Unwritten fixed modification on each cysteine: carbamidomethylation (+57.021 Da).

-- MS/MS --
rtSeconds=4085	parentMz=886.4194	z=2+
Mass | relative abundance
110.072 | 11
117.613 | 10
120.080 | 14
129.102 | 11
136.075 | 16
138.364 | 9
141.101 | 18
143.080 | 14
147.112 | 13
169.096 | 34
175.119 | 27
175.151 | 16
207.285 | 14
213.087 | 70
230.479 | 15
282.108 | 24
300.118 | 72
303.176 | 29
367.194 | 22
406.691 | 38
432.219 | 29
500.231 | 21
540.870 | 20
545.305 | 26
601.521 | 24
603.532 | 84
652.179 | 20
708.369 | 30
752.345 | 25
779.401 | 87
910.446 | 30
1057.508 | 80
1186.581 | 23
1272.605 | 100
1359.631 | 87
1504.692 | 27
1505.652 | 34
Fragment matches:
* 175.119 = y1
* 303.176 = y2
* 432.219 = y3
* 545.305 = y4
* 708.369 = y5
* 779.401 = y6
* 910.446 = y7
* 1057.508 = y8
* 1272.605 = y10
* 1359.631 = y11
* 213.087 = b2
* 300.118 = b3
* 500.231 = b5
* 282.108 = b3-H2O
* 120.080 = imm(F)
* 136.075 = imm(Y)
Ranking:
  PDSLSSQFMAYIEQR	0.99
Intensity explained: 61%
Measured neutral mass: 1770.824 Da
Stretches of unproven order: P1-D2, S6-Q7

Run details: Source organism: Homo sapiens. Peptide fragmentation: HCD.